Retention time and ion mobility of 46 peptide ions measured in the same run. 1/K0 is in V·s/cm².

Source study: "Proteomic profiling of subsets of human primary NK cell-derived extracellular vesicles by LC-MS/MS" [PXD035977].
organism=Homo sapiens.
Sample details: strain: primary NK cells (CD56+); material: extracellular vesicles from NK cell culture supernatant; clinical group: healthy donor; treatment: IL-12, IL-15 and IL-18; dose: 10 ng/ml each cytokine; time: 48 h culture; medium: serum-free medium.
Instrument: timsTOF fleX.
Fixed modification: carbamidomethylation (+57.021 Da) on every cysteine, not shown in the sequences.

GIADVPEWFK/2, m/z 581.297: 38.4 min, 1/K0 0.899
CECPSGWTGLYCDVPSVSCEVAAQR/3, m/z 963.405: 39.4 min, 1/K0 1.088
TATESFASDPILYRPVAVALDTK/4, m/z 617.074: 42.1 min, 1/K0 0.869
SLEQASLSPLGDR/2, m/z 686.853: 24.4 min, 1/K0 0.966
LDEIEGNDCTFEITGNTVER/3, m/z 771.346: 30.9 min, 1/K0 1.004
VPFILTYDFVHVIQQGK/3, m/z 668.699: 51.4 min, 1/K0 0.926
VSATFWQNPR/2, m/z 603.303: 22.7 min, 1/K0 0.924
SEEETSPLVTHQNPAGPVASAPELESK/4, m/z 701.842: 25.0 min, 1/K0 0.982
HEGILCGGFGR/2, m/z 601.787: 16.9 min, 1/K0 0.902
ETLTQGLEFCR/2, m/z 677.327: 26.8 min, 1/K0 0.966
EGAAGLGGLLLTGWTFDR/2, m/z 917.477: 56.4 min, 1/K0 1.143
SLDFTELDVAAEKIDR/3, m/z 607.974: 38.0 min, 1/K0 0.910
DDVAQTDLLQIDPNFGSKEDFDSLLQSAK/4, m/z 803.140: 53.1 min, 1/K0 1.015
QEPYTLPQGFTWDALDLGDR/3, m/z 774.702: 53.1 min, 1/K0 0.924
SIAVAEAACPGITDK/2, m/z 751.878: 21.7 min, 1/K0 0.975
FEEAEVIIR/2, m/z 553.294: 24.5 min, 1/K0 0.883
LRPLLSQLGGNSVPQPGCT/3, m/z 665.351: 32.7 min, 1/K0 0.866
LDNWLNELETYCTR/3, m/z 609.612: 44.6 min, 1/K0 0.873
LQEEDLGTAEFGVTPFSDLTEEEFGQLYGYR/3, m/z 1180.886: 58.9 min, 1/K0 1.138
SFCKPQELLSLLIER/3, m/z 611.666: 46.5 min, 1/K0 0.903
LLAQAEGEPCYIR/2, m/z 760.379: 23.0 min, 1/K0 0.996
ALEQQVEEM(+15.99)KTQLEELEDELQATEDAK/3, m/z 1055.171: 44.8 min, 1/K0 1.077
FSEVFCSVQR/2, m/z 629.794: 21.9 min, 1/K0 0.898
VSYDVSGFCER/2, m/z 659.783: 21.8 min, 1/K0 0.946
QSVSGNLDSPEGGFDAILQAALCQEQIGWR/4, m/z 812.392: 60.4 min, 1/K0 1.005
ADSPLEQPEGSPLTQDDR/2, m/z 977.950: 24.1 min, 1/K0 1.122
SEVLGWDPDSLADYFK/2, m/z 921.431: 55.1 min, 1/K0 1.125
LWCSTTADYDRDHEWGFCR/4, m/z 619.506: 26.4 min, 1/K0 0.872
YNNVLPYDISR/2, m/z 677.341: 27.2 min, 1/K0 0.966
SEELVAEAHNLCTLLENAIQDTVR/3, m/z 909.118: 60.8 min, 1/K0 1.000
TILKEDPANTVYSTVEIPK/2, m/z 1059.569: 30.8 min, 1/K0 1.240
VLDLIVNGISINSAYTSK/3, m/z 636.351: 45.1 min, 1/K0 0.924
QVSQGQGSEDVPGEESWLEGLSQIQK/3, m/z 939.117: 43.5 min, 1/K0 1.121
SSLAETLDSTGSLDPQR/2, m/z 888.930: 29.1 min, 1/K0 1.091
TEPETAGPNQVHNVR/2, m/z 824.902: 9.0 min, 1/K0 1.036
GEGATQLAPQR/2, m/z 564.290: 9.7 min, 1/K0 0.868
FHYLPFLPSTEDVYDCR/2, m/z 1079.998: 42.1 min, 1/K0 1.213
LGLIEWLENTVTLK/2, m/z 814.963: 61.4 min, 1/K0 1.072
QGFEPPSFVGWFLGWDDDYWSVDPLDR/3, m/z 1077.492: 65.4 min, 1/K0 1.060
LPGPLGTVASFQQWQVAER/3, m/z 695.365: 46.9 min, 1/K0 0.932
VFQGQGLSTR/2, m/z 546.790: 12.2 min, 1/K0 0.876
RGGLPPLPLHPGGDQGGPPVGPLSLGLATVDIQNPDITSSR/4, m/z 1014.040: 50.2 min, 1/K0 0.996
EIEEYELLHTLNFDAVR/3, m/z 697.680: 45.3 min, 1/K0 0.947
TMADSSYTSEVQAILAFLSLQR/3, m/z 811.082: 64.2 min, 1/K0 1.049
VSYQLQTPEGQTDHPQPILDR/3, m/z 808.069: 24.6 min, 1/K0 1.000
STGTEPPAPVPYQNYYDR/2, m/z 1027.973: 25.5 min, 1/K0 1.163